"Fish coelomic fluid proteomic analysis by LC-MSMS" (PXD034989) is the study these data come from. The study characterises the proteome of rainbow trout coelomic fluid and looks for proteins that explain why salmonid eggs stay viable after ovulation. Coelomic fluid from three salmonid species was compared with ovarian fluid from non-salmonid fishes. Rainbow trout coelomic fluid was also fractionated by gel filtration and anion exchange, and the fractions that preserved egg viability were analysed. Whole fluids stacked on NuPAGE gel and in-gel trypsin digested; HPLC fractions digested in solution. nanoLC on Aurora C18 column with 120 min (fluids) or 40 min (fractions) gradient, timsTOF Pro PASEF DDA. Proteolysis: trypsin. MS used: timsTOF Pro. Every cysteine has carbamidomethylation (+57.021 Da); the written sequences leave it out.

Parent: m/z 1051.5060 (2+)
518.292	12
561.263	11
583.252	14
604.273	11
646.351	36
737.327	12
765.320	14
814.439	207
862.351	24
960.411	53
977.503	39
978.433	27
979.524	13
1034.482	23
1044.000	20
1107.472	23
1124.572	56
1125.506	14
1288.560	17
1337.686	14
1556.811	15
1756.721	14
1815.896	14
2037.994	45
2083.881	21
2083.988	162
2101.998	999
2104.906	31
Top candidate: QSAMSIM[Oxidation]NVFYPAGASGLNK (0.55) / QSAM[Oxidation]SIMNVFYPAGASGLNK (0.35)
Precursor neutral mass: 2100.997 Da
Peak labels, assuming the first: precursor 2101.998, y9 814.439, y11 1124.572, y10 977.503, y7 646.351, b9 978.433, b8-NH3 862.351, b11 1288.560, b10 1125.506, y17 1815.896, y13 1337.686, b7 765.320, a7 737.327, y5 518.292